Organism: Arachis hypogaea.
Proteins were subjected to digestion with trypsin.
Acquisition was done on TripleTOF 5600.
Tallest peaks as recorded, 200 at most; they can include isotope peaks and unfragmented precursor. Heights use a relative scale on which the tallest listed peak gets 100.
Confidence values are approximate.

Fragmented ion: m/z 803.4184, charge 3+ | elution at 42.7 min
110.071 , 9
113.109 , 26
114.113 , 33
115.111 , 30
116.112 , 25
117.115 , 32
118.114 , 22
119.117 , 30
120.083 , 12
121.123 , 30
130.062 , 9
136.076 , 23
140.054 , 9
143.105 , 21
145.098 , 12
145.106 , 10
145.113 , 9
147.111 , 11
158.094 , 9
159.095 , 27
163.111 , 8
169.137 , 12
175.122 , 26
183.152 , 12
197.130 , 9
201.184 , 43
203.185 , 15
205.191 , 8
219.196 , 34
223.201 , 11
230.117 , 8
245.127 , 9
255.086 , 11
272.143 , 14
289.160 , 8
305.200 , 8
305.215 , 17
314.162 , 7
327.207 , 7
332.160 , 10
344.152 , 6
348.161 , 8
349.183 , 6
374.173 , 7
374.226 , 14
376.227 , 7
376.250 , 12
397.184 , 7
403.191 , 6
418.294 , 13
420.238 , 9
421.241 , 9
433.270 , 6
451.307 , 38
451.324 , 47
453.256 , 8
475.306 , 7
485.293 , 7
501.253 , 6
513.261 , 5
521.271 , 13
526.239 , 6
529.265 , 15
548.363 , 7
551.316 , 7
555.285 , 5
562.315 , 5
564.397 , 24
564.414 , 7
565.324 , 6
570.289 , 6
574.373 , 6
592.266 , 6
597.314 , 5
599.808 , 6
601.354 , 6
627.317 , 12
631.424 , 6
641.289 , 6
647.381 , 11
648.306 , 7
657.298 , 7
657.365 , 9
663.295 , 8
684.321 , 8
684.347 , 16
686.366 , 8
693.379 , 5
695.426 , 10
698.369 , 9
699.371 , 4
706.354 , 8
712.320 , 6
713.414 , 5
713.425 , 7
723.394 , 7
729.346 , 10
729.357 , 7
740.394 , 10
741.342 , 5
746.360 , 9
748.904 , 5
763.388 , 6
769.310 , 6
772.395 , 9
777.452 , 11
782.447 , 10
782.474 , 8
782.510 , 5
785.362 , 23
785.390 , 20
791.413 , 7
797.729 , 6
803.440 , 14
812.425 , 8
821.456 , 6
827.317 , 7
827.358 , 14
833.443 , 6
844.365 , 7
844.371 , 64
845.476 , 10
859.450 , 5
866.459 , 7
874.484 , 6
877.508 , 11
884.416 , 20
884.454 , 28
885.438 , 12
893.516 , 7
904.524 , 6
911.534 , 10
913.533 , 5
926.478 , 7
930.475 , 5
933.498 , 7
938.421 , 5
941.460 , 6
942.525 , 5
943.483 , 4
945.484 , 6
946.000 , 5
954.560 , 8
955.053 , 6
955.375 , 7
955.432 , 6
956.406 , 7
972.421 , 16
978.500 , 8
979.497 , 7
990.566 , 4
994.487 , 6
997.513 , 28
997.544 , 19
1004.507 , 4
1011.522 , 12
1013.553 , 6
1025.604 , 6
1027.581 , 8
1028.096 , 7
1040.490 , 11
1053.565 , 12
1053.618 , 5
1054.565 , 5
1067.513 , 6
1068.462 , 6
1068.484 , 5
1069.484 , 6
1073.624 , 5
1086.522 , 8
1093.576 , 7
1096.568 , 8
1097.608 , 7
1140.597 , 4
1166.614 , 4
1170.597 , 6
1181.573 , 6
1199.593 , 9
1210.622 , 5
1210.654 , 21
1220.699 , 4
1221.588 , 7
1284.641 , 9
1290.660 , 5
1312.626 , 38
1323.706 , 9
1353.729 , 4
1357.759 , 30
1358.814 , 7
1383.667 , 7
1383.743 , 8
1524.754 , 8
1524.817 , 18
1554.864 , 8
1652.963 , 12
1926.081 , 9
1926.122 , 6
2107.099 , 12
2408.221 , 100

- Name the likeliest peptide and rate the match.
  WDRRDDQILNVLVTYTASSR (prob. 0.99)

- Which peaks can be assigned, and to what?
  175.122 [y1]; 349.183 [y3]; 521.271 [y5]; 684.321 [y6]; 785.390 [y7]; 884.454 [y8]; 997.544 [y9]; 1210.654 [y11]; 1323.706 [y12]; 2107.099 [y18]; 729.346 [b5]; 844.371 [b6]; 972.421 [b7]; 599.808 [b9 2+]; 1312.626 [b10]; 706.354 [b11 2+]; 1524.817 [b12]; 812.425 [b13 2+]; 158.094 [y1-NH3]; 245.127 [y2-NH3]; 332.160 [y3-NH3]; 403.191 [y4-NH3]; 597.314 [y11-NH3 2+]; 712.320 [b5-NH3]; 827.358 [b6-NH3]; 1067.513 [b8-H2O]; 1068.484 [b8-NH3]; 1181.573 [b9-NH3]; 648.306 [b10-NH3 2+]; 1284.641 [a10]; 797.729 [prec-NH3 3+]; 136.076 [Y immonium]; 159.095 [W immonium]; 113.109 [reporter]; 114.113 [reporter]; 115.111 [reporter]; 116.112 [reporter]; 117.115 [reporter]; 118.114 [reporter]; 119.117 [reporter]; 121.123 [reporter]; 1069.484 [b8-NH3 isotope]

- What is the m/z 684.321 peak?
  That's y6 at m/z 684.321, in other words the last 6 residues (YTASSR), charge 1+.

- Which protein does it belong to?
  Legume lectin domain-containing protein (Ahy_A09g041451, A0A445BCT0), residues 184 to 203 (shared; other genes: 1).